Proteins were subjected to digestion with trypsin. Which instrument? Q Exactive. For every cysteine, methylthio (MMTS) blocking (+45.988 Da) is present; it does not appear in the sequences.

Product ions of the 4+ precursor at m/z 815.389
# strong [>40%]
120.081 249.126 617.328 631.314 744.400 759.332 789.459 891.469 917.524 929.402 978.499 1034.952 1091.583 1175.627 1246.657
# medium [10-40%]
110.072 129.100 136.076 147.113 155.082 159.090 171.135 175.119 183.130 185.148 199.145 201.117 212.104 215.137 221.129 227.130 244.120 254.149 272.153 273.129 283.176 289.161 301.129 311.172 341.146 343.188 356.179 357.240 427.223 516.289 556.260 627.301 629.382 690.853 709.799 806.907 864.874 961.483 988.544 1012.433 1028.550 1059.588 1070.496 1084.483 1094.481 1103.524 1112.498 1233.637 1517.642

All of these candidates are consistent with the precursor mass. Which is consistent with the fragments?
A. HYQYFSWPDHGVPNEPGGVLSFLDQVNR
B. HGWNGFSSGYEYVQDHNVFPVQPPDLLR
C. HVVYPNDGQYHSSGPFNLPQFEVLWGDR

Candidate A: HYQYFSWPDHGVPNEPGGVLSFLDQVNR. Matching the b and y ions to the spectrum gives 16 for A, 1 for B and 1 for C.

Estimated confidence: 0.99
Assigned peaks: 110.072 [H immonium], 120.081 [F immonium], 136.076 [Y immonium], 155.082 [int. PG], 159.090 [W immonium], 175.119 [y1], 212.104 [int. PN], 254.149 [int. GVP], 289.161 [y2], 301.129 [b2], 311.172 [int. VPN], 341.146 [int. PNE], 516.289 [y4], 631.314 [y5], 709.799 [b11++], 744.400 [y6], 759.332 [b12++], 864.874 [b14++], 891.469 [y7], 929.402 [b15++], 978.499 [y8], 1012.433 [b7], 1034.952 [b18++], 1084.483 [b19++], 1091.583 [y9]